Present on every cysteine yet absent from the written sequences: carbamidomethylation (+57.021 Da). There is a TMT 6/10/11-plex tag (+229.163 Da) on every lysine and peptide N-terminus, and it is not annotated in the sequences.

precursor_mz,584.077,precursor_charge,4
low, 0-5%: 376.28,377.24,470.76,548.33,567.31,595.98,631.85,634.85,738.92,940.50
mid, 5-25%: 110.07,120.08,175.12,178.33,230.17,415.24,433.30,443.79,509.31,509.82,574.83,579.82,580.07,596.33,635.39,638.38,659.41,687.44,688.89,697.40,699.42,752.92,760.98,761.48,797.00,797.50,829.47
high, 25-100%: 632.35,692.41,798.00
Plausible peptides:
1. LKGEMMDLQHGSLFLR 99%
Mods: only the fixed ones
Elemental formula: C98[13C]8H175N25[15N]2O27S2
Share of listed intensity explained: 68%
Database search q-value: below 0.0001
Species: Homo sapiens
Measured neutral mass: 2332.279 Da
Ions assigned: {"110.07": "imm H", "120.08": "imm F", "175.12": "y1", "230.17": "intact tag", "415.24": "y7^2", "443.79": "b4^2", "470.76": "y8-NH3^2", "509.31": "b5^2", "574.83": "b6^2", "579.82": "prec-NH3^4", "580.07": "prec-NH3^4+i", "595.98": "b12^3", "632.35": "b7^2", "635.39": "y5", "688.89": "b8^2", "692.41": "y6", "752.92": "b9^2", "829.47": "y7", "940.50": "y8-NH3"}

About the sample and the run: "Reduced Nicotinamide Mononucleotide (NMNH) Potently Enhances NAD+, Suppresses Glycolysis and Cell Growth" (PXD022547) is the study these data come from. The sample was prepared from Homo sapiens. Sample conditions: material: cultured cells. The proteins underwent trypsin digestion. The mass spectrometer used was Orbitrap Fusion Lumos, with HCD as the fragmentation method.